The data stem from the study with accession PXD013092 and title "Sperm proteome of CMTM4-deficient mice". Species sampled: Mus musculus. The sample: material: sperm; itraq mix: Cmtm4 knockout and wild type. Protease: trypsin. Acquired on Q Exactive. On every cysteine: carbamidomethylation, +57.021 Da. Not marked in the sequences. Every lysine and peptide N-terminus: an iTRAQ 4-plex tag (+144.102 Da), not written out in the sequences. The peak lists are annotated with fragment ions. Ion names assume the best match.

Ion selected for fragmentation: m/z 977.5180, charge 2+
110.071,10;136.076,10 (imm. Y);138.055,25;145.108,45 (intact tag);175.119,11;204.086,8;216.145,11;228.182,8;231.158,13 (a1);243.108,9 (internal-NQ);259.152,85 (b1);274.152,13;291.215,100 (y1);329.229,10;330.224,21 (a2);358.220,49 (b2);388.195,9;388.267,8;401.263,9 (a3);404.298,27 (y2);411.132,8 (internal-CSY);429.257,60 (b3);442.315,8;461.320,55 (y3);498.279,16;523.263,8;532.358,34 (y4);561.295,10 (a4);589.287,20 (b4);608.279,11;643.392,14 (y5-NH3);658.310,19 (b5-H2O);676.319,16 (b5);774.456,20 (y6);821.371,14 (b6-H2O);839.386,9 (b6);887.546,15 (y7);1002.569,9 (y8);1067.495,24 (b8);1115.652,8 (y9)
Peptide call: NVACSYLDINQAGLK (prob. 0.99)
Modified residues: only the fixed ones | Monoisotopic mass: 1953.0233 Da | Error: -1.0 ppm | Share of listed intensity explained: 82% | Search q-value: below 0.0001 | From protein: Spermatogenesis-associated protein 32 (Spata32, Q8C5V0) | Protein positions: 266-280 | Taxon: Mus musculus | Precursor neutral mass: 1953.021 Da | Residues the ladder does not order: N10-Q11